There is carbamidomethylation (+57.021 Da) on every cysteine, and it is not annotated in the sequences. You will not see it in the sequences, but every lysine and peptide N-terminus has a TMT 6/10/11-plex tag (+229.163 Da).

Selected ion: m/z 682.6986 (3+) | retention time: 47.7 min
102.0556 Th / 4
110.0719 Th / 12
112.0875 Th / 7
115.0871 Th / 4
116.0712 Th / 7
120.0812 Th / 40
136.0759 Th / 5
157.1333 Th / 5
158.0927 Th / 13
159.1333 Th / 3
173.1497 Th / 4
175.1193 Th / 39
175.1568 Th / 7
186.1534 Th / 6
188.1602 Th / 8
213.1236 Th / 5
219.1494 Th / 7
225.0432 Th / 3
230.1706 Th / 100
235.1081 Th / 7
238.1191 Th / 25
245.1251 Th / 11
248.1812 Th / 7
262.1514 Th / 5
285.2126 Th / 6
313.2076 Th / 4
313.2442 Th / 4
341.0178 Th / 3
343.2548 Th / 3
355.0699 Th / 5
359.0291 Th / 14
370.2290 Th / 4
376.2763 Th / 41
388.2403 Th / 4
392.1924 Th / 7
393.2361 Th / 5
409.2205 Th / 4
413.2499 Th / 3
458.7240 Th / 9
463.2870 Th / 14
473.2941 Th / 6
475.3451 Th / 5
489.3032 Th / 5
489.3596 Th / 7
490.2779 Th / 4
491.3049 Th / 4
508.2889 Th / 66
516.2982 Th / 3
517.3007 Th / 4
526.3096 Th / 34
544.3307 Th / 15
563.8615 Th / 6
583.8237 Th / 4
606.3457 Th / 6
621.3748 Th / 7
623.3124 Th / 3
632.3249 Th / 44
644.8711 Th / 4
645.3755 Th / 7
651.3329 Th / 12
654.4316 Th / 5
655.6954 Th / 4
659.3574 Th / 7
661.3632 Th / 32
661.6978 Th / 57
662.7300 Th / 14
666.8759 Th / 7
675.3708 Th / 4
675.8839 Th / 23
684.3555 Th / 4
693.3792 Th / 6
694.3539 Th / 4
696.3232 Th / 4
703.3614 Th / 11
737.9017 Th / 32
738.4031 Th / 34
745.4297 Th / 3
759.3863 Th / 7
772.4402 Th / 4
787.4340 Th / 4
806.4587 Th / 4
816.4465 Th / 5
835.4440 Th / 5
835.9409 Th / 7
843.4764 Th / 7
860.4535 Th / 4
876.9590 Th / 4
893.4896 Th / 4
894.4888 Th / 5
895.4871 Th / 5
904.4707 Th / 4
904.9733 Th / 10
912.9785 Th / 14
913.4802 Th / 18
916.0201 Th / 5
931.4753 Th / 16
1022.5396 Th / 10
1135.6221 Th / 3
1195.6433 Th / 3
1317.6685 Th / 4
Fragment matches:
  175.1193 y1
  262.1514 y2
  409.2205 y3
  508.2889 y4
  623.3124 y5
  694.3539 y6
  526.3096 y7^2
  583.8237 y8^2
  675.8839 y10^2
  835.4440 y13^2
  696.3232 b4
  158.0927 y1-NH3
  245.1251 y2-NH3
  392.1924 y3-NH3
  490.2779 y4-H2O
  517.3007 y7-H2O^2
  666.8759 y10-H2O^2
  370.2290 b2-CH4SO
  632.3249 b4-CH4SO
  703.3614 b5-CH4SO
  816.4465 b6-CH4SO
  931.4753 b7-CH4SO
  661.3632 precursor-CH4SO^3
  544.3307 DKA internal
  659.3574 DKAD internal
  112.0875 Imm-R-NH3
  120.0812 Imm-F
  230.1706 tag ion
  661.6978 precursor-CH4SO^3+i
  835.9409 y13^2+i
Possible peptides:
* M[Oxidation]GFDAIDKADVFSR [0.99]
PTMs: oxidation on M1 | Chemical formula: C85[13C]8H146N20[15N]2O27S | Calculated mass: 2045.0658 Da | Mass error: +4.0 ppm | Matched intensity: 52% | Backbone bonds with an ion: 10 of 13 | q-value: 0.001 | Source protein: SURP and G-patch domain-containing protein 2 (Sugp2, Q8CH09) | Residues: 304-317 | Species: Mus musculus | Measured neutral mass: 2045.074 Da | Stretches of unproven order: G2-D4, A5-I6

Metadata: Taxon: Mus musculus. Recorded for this sample: strain: C57BL/6 background; material: tibialis anterior muscle; health: mixed: healthy and Duchenne muscular dystrophy models; multiplexed genotypes: wild type, mdx, mdx52 (3 mice each); fraction: IEF fraction 42. Proteins were digested with trypsin. Instrument and fragmentation method: Q Exactive, HCD.